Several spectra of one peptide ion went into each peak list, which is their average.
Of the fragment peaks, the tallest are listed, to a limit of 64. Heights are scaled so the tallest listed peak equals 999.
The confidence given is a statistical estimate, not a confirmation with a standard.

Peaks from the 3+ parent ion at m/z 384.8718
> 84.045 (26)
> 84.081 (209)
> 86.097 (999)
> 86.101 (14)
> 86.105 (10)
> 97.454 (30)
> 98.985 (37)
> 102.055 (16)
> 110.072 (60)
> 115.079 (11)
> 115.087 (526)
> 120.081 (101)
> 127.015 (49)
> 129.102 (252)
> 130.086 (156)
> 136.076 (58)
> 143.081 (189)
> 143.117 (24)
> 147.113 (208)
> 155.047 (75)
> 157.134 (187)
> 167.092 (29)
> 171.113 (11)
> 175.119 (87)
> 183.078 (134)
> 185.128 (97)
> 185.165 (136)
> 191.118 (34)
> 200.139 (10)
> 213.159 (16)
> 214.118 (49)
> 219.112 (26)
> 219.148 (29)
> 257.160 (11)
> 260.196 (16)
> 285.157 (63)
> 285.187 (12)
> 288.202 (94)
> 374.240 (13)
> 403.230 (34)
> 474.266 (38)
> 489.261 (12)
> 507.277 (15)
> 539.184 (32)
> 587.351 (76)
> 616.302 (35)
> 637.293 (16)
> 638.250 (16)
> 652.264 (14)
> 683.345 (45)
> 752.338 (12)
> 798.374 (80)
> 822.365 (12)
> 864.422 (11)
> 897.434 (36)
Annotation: y1 +K (147.11); y2 +I (260.20); y3 +N (374.24); y4 +D (489.26); y5 +H[+57.0215] (683.35); y6 +D (798.37); y7 +V (897.43); b2 +AA (143.08); y1-H2O (129.10); y1-NH3 (130.09); a2 (115.09); int(AL-CO) (157.13); int(AL) (185.13); int(LV-CO) (185.17); int(LV) (213.16); int(DH[+57.0215]DN) (539.18); K-NH3 immonium (84.08); L/I immonium (86.10); H immonium (110.07)
Peptide call: AALVDH[+57.0215]DNIK - very likely
PTMs: carbamidomethylation on H6; Protein: Osmotically-inducible protein Y (osmY, P0AFH8)

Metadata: organism=Escherichia coli. The experiment used HCD for fragmentation.